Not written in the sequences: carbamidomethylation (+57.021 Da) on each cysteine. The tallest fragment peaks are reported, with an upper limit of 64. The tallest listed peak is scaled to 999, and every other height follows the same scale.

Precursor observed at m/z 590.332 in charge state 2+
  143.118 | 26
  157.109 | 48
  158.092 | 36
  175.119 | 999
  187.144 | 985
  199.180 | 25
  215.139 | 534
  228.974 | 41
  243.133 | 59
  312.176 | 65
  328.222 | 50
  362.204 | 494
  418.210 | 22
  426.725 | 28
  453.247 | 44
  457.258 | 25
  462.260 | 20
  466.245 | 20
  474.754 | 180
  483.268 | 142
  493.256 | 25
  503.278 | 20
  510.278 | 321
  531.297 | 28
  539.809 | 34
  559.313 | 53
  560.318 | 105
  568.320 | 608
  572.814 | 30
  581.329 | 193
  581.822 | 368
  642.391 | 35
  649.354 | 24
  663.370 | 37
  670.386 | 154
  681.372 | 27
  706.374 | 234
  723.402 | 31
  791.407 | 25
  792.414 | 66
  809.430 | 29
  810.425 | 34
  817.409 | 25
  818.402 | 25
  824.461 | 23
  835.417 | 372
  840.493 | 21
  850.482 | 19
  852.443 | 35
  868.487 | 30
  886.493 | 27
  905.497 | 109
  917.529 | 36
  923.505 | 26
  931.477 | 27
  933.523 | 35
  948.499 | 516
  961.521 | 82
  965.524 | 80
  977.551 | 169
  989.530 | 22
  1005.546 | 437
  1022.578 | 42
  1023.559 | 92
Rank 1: TIIEGRPTHR
Estimated confidence: almost certain
Modifications: none
Calculated mass: 1178.6520 Da
Bond coverage: 7 of 9
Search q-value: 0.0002
Precursor neutral mass: 1178.649 Da
Residues the ladder does not order: G5-R6, P7-T8
Identified fragments: y1-H2O = 157.109, y1-NH3 = 158.092, y1 = 175.119, a2 = 187.144, b2 = 215.139, internal-IE = 243.133, y2 = 312.176, b3 = 328.222, y6++ = 362.204, y7-NH3++ = 418.210, y7++ = 426.725, y8-NH3++ = 474.754, y8++ = 483.268, y4-NH3 = 493.256, b9++ = 503.278, y4 = 510.278, y9-NH3++ = 531.297, y9++ = 539.809, precursor-H2O++ = 581.329, precursor-NH3++ = 581.822, a6 = 642.391, y5-NH3 = 649.354, b6 = 670.386, y6-NH3 = 706.374, y6 = 723.402, y7-NH3 = 835.417, a8 = 840.493, b8-H2O = 850.482, y7 = 852.443, b8 = 868.487, y8-NH3 = 948.499, y8 = 965.524, a9 = 977.551, b9 = 1005.546

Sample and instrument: Recorded for this sample: organism: Metallosphaera javensis; material: whole cells; treatment: none (host monoculture). Protein digestion was performed with trypsin. These are HCD spectra acquired on Orbitrap Exploris 480.